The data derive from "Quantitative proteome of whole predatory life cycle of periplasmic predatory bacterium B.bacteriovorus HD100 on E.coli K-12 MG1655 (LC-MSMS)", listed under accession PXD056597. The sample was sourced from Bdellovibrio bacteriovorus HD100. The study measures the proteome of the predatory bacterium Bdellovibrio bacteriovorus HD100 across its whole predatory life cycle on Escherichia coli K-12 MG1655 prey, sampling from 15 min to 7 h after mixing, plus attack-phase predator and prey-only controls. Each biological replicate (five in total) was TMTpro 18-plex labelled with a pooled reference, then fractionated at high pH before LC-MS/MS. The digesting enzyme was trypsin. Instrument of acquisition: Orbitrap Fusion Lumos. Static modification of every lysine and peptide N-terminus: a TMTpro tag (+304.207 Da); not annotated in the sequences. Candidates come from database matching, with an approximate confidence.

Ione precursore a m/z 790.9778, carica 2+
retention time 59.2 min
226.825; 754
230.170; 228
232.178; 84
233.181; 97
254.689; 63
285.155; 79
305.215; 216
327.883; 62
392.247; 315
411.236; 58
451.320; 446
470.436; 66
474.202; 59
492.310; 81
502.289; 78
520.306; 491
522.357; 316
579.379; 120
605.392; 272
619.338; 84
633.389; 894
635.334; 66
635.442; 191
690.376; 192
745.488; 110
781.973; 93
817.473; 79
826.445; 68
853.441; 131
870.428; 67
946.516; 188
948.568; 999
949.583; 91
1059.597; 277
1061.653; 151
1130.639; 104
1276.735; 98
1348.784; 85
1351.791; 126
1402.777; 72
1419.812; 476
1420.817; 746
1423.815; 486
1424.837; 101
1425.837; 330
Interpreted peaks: y1 451.320, y2 522.357, y3 635.442, y6 948.568, y7 1061.653, b1 392.247, b2 520.306, b3 633.389, b5 817.473, b6 946.516, b7 1059.597, b8 1130.639, a2 492.310, a3 605.392, prec-H2O^2 781.973, intact tag 305.215
Leading candidate: SQLPSELAK
Certainty: very high, 99%
Molecular formula: C58[13C]14H123N13[15N]4O21; Calculated monoisotopic mass: 1579.9431 Da; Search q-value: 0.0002; Protein's organism: Bdellovibrio bacteriovorus; Precursor neutral mass: 1579.941 Da